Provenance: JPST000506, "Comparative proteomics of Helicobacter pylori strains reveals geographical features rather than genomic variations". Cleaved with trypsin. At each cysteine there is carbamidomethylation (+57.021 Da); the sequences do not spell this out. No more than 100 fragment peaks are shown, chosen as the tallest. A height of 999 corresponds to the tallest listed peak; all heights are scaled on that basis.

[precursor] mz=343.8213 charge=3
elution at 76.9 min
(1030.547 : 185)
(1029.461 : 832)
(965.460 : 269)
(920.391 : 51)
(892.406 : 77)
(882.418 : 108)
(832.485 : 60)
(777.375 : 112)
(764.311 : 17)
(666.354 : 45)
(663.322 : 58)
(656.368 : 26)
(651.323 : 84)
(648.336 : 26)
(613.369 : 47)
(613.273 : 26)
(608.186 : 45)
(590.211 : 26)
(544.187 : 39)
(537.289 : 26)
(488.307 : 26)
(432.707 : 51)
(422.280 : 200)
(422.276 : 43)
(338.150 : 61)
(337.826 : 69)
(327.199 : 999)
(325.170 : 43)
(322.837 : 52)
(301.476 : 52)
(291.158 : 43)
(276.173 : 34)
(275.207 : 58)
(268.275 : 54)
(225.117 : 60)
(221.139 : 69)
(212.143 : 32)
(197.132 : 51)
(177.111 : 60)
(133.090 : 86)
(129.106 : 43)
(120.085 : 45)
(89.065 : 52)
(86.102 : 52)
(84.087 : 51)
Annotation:
- y2, 275.207
- y3, 422.276
- y7, 882.418
- b5, 608.186
- y5-H2O, 648.336
- y6-H2O, 777.375
- y7-H2O²⁺, 432.707
- b5-CH4SO, 544.187
- p-NH3³⁺, 338.150
- p, 1029.461
Possible peptides:
1. M(+15.99)SEEDFKK, strong
Precursor mass error: -6.2 ppm
Matched intensity: 30%
Precursor neutral mass: 1028.442 Da
Order not shown by the fragments: S2-D5